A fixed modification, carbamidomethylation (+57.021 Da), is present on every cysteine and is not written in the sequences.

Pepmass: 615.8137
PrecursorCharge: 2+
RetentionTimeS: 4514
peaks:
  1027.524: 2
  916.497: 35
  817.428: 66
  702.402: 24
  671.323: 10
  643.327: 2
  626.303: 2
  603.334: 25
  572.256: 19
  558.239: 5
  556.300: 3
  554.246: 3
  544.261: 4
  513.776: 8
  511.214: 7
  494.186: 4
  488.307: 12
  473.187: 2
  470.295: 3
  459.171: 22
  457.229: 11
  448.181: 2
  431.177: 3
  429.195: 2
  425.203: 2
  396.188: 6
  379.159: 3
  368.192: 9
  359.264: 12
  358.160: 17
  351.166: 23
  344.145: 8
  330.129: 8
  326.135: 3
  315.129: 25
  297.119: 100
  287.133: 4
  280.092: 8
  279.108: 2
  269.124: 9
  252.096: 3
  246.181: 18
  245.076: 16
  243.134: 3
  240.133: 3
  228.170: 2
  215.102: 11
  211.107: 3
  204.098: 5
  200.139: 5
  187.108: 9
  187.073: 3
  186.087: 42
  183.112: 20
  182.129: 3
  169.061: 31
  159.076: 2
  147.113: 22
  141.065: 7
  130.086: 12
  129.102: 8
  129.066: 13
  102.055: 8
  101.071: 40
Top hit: EGQVDVDELVK, probability 0.99
Chemical formula: C52H87N13O21
Theoretical neutral mass: 1229.6139 Da
Intensity explained: 78%
Bonds covered: 9 of 10
Protein's organism: Chlorella vulgaris
Observed mass: 1229.613 Da
Peak identities: Imm-Q = 101.071, a1 = 102.055, y1-H2O = 129.102, y1-NH3 = 130.086, y1 = 147.113, a2 = 159.076, b2-H2O = 169.061, int(GQ) = 186.087, b2 = 187.073, int(VD-CO) = 187.108, int(VD) = 215.102, y2-H2O = 228.170, int(EL) = 243.134, int(DE) = 245.076, y2 = 246.181, a3 = 287.133, b3-H2O = 297.119, b3 = 315.129, int(VDE-H2O) = 326.135, int(DVD) = 330.129, int(VDE) = 344.145, int(DEL) = 358.160, y3 = 359.264, b4-H2O = 396.188, int(VDVD) = 429.195, int(VDEL) = 457.229, int(DVDE) = 459.171, y4-H2O = 470.295, y4 = 488.307, b5-H2O = 511.214, y9-H2O^2 = 513.776, y5 = 603.334, y6 = 702.402, y7 = 817.428, y8 = 916.497, y9-NH3 = 1027.524

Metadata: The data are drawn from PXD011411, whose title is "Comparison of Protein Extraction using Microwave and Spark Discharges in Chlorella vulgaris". The sample was sourced from Chlorella vulgaris. Sample details: material: whole cells; treatment: spark discharge; extract: pellet; time: directly processed. Peptides were generated by digestion with trypsin. Fragmentation by HCD; spectra measured on Q Exactive.